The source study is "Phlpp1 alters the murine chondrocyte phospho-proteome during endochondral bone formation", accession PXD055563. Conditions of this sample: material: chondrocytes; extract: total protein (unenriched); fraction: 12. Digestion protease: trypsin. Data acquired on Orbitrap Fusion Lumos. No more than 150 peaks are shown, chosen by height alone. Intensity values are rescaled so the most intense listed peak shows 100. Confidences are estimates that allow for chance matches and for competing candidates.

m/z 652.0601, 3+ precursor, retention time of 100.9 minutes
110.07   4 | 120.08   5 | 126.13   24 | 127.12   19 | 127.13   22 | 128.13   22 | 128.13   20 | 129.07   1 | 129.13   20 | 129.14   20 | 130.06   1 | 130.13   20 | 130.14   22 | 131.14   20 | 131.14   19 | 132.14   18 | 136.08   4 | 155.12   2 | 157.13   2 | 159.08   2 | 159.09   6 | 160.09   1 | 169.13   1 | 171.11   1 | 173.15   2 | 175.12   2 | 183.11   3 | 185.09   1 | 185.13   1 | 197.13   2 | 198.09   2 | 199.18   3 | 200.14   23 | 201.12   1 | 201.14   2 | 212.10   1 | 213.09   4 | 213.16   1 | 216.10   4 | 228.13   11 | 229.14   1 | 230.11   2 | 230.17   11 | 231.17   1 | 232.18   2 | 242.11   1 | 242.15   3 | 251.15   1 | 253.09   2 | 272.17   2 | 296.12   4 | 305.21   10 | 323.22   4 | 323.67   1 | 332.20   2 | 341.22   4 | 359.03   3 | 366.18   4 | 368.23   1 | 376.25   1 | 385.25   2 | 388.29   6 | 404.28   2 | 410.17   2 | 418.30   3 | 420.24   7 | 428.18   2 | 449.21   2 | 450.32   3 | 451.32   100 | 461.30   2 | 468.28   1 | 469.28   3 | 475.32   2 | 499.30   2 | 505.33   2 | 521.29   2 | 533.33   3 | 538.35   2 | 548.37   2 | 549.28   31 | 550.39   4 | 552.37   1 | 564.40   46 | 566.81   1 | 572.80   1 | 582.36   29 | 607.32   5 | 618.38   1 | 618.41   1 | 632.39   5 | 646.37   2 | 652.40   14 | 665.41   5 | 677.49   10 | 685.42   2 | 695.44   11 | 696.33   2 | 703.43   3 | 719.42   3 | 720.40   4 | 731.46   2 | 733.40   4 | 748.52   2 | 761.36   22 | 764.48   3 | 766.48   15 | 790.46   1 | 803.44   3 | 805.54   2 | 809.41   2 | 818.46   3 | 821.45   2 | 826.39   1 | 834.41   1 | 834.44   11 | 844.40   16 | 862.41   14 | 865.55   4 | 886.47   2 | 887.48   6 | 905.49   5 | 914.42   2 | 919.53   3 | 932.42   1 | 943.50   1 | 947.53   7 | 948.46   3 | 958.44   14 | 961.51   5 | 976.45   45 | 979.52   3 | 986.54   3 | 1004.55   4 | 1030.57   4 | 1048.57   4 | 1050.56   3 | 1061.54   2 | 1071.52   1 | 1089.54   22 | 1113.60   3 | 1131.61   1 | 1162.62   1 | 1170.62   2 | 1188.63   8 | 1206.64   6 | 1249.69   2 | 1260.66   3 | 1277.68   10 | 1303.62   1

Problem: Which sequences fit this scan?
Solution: NILQLHDLTTGALLK(tmtpro) (99%)

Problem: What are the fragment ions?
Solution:
110.07 → immonium H
126.13 → reporter
127.12 → reporter
127.13 → reporter
128.13 → reporter
128.13 → reporter
129.07 → int GA
129.13 → reporter
129.14 → reporter
130.13 → reporter
130.14 → reporter
131.14 → reporter
131.14 → reporter
132.14 → reporter
157.13 → int AL-CO
159.08 → int TG
185.13 → int AL
200.14 → a(2)
201.14 → a(2) M+1
212.10 → int TGA-H2O
228.13 → b(2)
229.14 → b(2) M+1
230.11 → int TGA
242.15 → int LQ
251.15 → int LH
253.09 → int HD
305.21 → intact tag
341.22 → b(3)
366.18 → int LHD
451.32 → y(1)
469.28 → b(4)
564.40 → y(2)
582.36 → b(5)
618.38 → y(9)²⁺
677.49 → y(3)
719.42 → b(6)
748.52 → y(4)
805.54 → y(5)
834.44 → b(7)
919.53 → a(8)
947.53 → b(8)
1030.57 → b(9)-H2O
1048.57 → b(9)
1131.61 → b(10)-H2O
1188.63 → b(11)-H2O
1206.64 → b(11)
1249.69 → a(12)
1260.66 → b(12)-NH3
1277.68 → b(12)

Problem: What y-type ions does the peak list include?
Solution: y1, y2, y3, y4, y5 and y9.